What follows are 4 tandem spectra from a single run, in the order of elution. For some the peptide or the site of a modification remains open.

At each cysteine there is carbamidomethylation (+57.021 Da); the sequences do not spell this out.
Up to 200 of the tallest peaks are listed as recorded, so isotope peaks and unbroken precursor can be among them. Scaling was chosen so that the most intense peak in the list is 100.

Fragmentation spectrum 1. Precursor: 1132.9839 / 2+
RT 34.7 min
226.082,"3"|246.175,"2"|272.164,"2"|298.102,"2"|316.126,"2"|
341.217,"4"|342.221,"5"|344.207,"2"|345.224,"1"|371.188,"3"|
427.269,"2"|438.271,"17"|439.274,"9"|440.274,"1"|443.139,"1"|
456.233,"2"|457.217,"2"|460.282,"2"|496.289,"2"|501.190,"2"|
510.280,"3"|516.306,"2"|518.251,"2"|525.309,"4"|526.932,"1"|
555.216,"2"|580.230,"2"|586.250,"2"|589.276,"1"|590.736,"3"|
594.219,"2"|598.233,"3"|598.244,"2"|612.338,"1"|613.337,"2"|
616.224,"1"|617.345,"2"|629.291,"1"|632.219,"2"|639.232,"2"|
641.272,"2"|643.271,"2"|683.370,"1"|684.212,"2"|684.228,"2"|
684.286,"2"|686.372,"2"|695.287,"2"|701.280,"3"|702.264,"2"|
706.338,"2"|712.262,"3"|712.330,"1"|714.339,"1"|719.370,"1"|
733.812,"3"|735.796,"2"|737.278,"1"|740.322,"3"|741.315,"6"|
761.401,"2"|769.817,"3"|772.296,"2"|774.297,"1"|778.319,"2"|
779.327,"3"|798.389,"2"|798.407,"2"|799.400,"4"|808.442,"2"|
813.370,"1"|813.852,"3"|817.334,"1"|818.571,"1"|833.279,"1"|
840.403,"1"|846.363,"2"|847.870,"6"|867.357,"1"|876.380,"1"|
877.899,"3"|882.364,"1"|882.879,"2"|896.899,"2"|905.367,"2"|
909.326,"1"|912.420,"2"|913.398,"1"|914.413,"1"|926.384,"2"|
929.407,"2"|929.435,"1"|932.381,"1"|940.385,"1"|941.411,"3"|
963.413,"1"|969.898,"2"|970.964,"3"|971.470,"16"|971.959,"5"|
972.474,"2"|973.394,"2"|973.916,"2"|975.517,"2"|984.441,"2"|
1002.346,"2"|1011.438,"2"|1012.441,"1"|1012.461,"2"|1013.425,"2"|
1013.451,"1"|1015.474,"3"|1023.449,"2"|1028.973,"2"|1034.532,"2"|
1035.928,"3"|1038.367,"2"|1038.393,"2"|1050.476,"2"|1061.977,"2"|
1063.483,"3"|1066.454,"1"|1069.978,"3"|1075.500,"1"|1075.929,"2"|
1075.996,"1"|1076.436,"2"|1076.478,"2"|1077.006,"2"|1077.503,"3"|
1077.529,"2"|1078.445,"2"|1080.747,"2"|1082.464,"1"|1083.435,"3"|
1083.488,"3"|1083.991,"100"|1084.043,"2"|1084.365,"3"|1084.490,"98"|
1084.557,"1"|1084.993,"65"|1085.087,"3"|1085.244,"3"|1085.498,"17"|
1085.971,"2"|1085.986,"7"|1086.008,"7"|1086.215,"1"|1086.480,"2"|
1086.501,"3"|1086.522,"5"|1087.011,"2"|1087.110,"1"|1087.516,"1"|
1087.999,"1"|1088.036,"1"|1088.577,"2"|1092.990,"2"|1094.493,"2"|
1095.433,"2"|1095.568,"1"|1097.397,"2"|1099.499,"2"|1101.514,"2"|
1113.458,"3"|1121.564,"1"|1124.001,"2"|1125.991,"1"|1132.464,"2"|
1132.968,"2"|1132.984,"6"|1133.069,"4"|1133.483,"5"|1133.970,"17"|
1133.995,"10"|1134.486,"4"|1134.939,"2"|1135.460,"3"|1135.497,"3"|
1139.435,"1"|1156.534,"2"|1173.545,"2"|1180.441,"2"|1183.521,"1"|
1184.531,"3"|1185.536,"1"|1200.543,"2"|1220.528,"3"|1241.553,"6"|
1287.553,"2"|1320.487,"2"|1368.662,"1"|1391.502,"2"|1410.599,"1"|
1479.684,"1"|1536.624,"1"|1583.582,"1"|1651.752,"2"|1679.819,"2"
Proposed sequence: [Acetyl]-S[Phospho]DEREVAEAATGEDASSPPPK (confidence 95%)
PTMs: acetylation on the N-terminus and phosphorylation on S1
Monoisotopic mass: 2263.9482 Da
Precursor mass error: +2.2 ppm
From protein: Synaptic vesicle membrane protein VAT-1 homolog (VAT1, Q99536)
Measured neutral mass: 2263.953 Da
Residues whose order the peaks leave open: S1-D2, E3-V6, T11-E13, P19-K21
What each peak is:
| m/z | ion |
|---|---|
| 341.22 | y3 |
| 438.27 | y4 |
| 439.27 | y4 13C |
| 440.27 | y4 13C2 |
| 525.31 | y5 |
| 590.74 | b10++ |
| 612.34 | y6 |
| 683.37 | y7 |
| 714.34 | y15++ |
| 740.32 | b6-H3PO4 |
| 778.32 | b15-H3PO4++ |
| 798.41 | y8 |
| 909.33 | b7 |
| 940.39 | b8-H3PO4 |
| 970.96 | y19++ |
| 1011.44 | b9-H3PO4 |
| 1012.44 | b9-H3PO4 13C |
| 1013.45 | b9-H3PO4 13C2 |
| 1038.37 | b8 |
| 1082.46 | b10-H3PO4 |
| 1083.99 | precursor-H3PO4++ |
| 1084.49 | precursor-H3PO4++ 13C |
| 1084.99 | precursor-H3PO4++ 13C2 |
| 1085.50 | precursor-H3PO4++ 13C3 |
| 1132.98 | precursor++ |
| 1133.48 | precursor++ 13C |
| 1134.00 | precursor++ 13C2 |
| 1156.53 | y12 |
| 1180.44 | b10 |
| 1183.52 | b11-H3PO4 |
| 1320.49 | b12-H2O |

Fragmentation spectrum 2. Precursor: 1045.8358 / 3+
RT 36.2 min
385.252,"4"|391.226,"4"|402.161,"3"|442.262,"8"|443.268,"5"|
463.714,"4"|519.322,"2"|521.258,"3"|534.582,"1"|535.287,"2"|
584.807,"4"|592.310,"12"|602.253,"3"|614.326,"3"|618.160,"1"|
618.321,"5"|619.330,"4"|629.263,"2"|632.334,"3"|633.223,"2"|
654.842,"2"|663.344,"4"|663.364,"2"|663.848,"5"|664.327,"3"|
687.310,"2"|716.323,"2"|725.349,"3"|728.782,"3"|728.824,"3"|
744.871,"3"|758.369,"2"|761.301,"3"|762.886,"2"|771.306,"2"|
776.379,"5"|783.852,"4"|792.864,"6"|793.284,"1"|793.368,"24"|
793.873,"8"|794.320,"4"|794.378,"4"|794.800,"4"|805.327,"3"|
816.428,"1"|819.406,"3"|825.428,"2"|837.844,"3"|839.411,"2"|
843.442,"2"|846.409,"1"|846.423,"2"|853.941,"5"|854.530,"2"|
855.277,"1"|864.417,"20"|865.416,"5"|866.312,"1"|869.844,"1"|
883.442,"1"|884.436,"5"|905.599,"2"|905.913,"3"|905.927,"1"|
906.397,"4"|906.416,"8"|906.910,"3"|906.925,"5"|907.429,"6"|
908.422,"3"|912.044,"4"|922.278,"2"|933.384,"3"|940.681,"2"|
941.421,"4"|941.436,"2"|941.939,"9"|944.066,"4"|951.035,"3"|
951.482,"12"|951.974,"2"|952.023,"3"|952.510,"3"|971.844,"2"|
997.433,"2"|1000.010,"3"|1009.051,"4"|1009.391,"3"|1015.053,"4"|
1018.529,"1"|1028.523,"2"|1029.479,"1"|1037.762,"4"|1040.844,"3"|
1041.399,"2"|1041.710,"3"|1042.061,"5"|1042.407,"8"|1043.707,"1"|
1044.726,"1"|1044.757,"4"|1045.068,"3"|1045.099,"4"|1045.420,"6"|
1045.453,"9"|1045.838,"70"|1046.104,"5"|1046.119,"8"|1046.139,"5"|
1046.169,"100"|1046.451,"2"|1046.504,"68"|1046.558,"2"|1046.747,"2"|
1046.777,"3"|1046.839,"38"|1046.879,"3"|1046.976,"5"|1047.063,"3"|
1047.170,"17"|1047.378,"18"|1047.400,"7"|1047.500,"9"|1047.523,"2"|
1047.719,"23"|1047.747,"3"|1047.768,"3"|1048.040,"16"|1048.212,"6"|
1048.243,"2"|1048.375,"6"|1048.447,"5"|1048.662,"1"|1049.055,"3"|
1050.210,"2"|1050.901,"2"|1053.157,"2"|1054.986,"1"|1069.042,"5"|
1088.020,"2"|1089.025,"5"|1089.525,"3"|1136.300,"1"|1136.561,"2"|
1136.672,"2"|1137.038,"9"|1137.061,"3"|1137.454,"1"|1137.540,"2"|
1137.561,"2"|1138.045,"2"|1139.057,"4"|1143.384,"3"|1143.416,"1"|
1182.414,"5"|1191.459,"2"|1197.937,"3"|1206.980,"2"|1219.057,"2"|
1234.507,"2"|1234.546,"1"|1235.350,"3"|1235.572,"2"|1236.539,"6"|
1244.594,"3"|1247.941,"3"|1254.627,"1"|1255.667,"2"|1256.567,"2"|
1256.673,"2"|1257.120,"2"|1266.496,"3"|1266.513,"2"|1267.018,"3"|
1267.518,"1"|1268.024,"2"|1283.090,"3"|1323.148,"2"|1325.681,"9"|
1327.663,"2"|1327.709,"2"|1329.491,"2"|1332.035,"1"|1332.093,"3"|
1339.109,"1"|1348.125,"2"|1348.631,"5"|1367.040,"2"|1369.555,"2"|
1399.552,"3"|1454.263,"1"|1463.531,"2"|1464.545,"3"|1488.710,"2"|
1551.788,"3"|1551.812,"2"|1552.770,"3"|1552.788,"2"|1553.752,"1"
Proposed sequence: KYGGSVGSQPPPVAPEPGPVPSS[Phospho]PSQEPPTK (confidence 50%); else KYGGSVGSQPPPVAPEPGPVPS[Phospho]SPSQEPPTK (confidence 20%); else KYGGSVGSQPPPVAPEPGPVPSSPS[Phospho]QEPPTK (confidence 20%)
The peaks do not settle the modification site.
From protein: UBX domain-containing protein 1 (UBXN1, Q04323)
Measured neutral mass: 3134.486 Da
What each peak is for the leading candidate:
| m/z | ion |
|---|---|
| 442.26 | y4 |
| 443.27 | y4 13C |
| 521.26 | b11-NH3++ |
| 535.29 | int. PGPVPS |
| 592.31 | b6 |
| 618.32 | y12-H3PO4++ |
| 654.84 | b14-NH3++ |
| 663.34 | b14++ |
| 663.85 | b14++ 13C |
| 776.38 | b16++ |
| 783.85 | y15-H2O++ |
| 792.86 | y15++ |
| 846.42 | b9-H2O |
| 864.42 | b9 |
| 865.42 | b9 13C |
| 883.44 | y8 |
| 905.91 | y17++ |
| 941.44 | y18++ |
| 951.48 | b20++ |
| 1000.01 | b21++ |
| 1045.84 | precursor+++ |
| 1088.02 | y21++ |
| 1136.56 | y22++ |
| 1137.06 | y22++ 13C |
| 1137.56 | y22++ 13C2 |
| 1219.06 | b25++ |
| 1234.55 | y11 |
| 1235.57 | y24-NH3++ |
| 1254.63 | b13 |
| 1283.09 | b26++ |
| 1325.68 | b14 |
| 1339.11 | b27-NH3++ |
| 1551.79 | b16 |
| 1552.79 | b16 13C |

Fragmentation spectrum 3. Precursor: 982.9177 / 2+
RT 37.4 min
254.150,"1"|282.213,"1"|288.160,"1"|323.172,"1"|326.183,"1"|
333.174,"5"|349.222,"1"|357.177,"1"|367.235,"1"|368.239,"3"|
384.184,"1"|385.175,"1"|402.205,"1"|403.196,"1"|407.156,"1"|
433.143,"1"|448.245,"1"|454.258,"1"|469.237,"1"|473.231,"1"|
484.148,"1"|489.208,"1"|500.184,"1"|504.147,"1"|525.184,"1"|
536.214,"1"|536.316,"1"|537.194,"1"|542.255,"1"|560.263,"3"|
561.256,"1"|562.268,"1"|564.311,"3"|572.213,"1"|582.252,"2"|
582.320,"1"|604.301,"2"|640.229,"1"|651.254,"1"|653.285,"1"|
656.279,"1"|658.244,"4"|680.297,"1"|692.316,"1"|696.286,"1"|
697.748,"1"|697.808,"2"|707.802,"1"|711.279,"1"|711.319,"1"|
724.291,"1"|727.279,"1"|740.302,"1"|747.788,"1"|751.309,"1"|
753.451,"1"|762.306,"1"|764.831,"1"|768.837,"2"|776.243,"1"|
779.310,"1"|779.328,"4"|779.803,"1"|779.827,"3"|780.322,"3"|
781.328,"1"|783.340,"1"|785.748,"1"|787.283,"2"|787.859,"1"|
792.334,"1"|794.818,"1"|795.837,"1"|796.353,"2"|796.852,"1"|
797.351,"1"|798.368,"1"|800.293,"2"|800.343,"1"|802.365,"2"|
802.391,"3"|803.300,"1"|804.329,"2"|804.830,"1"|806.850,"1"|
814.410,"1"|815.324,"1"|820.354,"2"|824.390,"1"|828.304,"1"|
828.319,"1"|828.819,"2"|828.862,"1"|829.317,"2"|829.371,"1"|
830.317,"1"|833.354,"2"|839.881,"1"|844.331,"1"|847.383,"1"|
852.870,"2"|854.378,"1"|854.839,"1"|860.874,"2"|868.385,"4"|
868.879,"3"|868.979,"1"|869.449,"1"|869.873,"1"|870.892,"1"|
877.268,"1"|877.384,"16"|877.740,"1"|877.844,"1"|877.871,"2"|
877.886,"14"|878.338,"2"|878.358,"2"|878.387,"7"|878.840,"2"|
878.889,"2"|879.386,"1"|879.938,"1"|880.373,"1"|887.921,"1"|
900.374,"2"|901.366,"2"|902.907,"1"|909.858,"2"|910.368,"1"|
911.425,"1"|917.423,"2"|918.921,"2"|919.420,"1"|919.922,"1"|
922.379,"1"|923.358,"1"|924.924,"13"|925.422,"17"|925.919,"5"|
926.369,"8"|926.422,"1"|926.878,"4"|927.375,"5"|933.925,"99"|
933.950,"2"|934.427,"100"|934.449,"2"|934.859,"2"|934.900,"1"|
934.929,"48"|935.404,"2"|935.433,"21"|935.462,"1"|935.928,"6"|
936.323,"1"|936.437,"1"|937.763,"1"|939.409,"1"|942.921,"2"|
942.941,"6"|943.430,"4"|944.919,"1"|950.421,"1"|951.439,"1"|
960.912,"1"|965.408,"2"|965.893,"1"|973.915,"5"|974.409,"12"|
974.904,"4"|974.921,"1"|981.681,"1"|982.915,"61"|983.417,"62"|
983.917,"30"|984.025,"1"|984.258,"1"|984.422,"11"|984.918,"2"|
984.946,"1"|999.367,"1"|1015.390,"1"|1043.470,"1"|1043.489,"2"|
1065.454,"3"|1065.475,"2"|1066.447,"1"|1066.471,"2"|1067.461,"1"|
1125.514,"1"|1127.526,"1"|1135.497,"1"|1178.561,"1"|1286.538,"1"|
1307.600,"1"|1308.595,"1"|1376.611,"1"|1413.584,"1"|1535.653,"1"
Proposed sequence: M[Oxidation]VT[Phospho]MVEIDQMVIDGCK (confidence 55%); else MVT[Phospho]M[Oxidation]VEIDQMVIDGCK (confidence 35%)
The peaks do not settle the modification site.
From protein: Spermine synthase (SMS, P52788)
Measured neutral mass: 1963.821 Da
What each peak is for the leading candidate:
| m/z | ion |
|---|---|
| 357.18 | int. IDQ |
| 560.26 | b5-H3PO4 |
| 640.23 | b5-H2O |
| 658.24 | b5 |
| 787.28 | b6 |
| 802.39 | b7-H3PO4 |
| 900.37 | b7 |
| 917.42 | b8-H3PO4 |
| 933.93 | precursor-H3PO4++ |
| 934.43 | precursor-H3PO4++ 13C |
| 973.92 | precursor-H2O++ |
| 974.41 | precursor-NH3++ |
| 974.90 | precursor-NH3++ 13C |
| 1015.39 | b8 |
| 1065.48 | y9 |
| 1066.47 | y9 13C |
| 1178.56 | y10 |
| 1307.60 | y11 |
| 1308.60 | y11 13C |

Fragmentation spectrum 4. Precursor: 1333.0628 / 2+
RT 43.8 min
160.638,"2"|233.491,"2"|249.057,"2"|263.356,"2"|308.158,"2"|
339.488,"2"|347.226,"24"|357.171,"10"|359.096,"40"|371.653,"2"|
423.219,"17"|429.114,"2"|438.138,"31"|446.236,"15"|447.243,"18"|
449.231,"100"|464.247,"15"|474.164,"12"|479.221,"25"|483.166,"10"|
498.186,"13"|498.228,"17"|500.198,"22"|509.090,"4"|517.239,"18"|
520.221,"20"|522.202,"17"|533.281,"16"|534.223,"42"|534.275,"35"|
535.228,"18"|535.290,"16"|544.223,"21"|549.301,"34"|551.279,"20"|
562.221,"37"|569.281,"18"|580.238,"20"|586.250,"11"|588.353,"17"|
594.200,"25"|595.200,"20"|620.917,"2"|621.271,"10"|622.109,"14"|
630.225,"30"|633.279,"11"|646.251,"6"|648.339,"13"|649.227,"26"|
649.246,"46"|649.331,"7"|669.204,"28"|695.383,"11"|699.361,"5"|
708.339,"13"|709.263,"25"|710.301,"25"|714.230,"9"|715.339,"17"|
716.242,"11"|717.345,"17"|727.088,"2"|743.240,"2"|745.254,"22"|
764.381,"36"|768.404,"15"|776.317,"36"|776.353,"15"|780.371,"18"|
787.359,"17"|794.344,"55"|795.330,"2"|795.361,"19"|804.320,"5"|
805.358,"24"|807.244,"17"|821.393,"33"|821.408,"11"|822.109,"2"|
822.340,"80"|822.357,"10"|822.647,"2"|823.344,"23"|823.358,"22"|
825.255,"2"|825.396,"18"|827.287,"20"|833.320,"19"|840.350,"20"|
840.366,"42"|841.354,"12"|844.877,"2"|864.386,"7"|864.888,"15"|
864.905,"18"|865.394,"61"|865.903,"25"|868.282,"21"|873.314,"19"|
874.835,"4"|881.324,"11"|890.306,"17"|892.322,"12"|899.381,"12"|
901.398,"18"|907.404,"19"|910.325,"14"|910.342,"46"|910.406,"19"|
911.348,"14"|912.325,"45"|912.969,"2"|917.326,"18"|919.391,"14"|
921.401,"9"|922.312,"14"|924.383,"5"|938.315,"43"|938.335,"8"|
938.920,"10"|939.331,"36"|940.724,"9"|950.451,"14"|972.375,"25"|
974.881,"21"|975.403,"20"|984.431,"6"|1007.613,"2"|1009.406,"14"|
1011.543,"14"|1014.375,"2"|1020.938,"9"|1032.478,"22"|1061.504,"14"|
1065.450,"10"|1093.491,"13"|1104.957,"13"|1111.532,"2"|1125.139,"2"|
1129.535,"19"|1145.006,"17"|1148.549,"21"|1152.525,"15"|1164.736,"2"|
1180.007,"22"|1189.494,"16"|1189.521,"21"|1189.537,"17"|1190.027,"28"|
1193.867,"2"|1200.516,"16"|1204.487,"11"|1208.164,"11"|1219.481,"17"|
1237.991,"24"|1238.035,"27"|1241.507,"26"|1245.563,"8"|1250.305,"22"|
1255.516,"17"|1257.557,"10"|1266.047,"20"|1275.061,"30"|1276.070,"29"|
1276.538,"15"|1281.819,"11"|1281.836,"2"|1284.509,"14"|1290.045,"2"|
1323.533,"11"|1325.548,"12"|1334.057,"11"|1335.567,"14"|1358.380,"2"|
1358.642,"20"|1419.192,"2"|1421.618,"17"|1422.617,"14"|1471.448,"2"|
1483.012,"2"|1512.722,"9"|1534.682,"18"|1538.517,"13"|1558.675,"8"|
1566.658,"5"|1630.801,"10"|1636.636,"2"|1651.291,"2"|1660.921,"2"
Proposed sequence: ECSPSS[Phospho]PLPPLPEDEEGSEVTNSK (confidence 40%); else ECS[Phospho]PSSPLPPLPEDEEGSEVTNSK (confidence 30%); else ECSPS[Phospho]SPLPPLPEDEEGSEVTNSK (confidence 15%)
The peaks do not settle the modification site.
From protein: Protein lin-37 homolog (LIN37, Q96GY3)
Measured neutral mass: 2664.111 Da
What each peak is for the leading candidate:
| m/z | ion |
|---|---|
| 359.10 | b3-H2O |
| 449.23 | y4 |
| 474.16 | b4 |
| 630.23 | b6-H3PO4 |
| 764.38 | y7 |
| 807.24 | b7-H2O |
| 821.39 | y8 |
| 825.26 | b7 |
| 840.35 | b8-H3PO4 |
| 841.35 | b8-H3PO4 13C |
| 864.39 | y16++ |
| 938.32 | b8 |
| 950.45 | y9 |
| 1145.01 | y21++ |
| 1180.01 | y22-NH3++ |
| 1323.53 | y12 |

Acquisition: The biological material was derived from Homo sapiens. The digestion used trypsin. Instrument = autoflex.